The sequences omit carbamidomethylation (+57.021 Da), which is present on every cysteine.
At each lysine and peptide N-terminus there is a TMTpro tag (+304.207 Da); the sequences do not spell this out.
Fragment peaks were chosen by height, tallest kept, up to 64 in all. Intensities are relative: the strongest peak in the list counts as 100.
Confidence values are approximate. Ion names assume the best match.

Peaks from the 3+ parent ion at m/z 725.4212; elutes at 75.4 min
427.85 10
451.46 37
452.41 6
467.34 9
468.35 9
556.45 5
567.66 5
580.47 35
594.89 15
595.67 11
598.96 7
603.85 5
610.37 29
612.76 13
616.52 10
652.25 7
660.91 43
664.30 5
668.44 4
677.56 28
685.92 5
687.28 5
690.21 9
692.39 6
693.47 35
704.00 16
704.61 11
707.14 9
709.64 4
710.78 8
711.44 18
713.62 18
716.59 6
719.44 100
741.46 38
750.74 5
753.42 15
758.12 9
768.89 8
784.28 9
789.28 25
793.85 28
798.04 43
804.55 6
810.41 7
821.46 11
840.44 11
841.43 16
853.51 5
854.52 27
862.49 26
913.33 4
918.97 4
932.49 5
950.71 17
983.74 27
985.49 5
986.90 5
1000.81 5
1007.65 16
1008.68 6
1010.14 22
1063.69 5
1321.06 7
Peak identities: 427.85 = b5++; 451.46 = y1+; 452.41 = y1+ iso1; 467.34 = b6-H2O++; 556.45 = b7++; 580.47 = y2+; 612.76 = b8++ or y7++; 616.52 = b3+; 660.91 = y8++; 668.44 = b9-H2O++; 677.56 = b9++; 693.47 = y3+; 711.44 = y9++; 719.44 = parent-H2O+++; 741.46 = b10++; 753.42 = b4+; 798.04 = b11++; 804.55 = y4-NH3+; 821.46 = y4+; 853.51 = b12-H2O++; 854.52 = b5+; 862.49 = b12++; 932.49 = y5-H2O+; 950.71 = y5+; 1063.69 = y6+
Best hit: IVVHTPCIEQLEK
Chance of being right: 99%
Modified residues: only the fixed ones
Elemental formula: C85[13C]14H166N20[15N]4O27S
Precursor error: -0.4 ppm
Share of listed intensity explained: 57%
Backbone bonds with an ion: 9 of 12
Taxon: Homo sapiens
Measured neutral mass: 2173.242 Da

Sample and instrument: Species: Homo sapiens. Recorded for this sample: material: cultured cells; health: pancreatic ductal adenocarcinoma (KRAS mutant); extract: total peptides (global proteome); multiplexed conditions: SCH772984 1 uM vs vehicle (DMSO), 1 h and 24 h; fraction: 8. Cleaved with trypsin. Spectra were recorded on Orbitrap Fusion Lumos using CID fragmentation. Fragment tolerance: 0.5 m/z.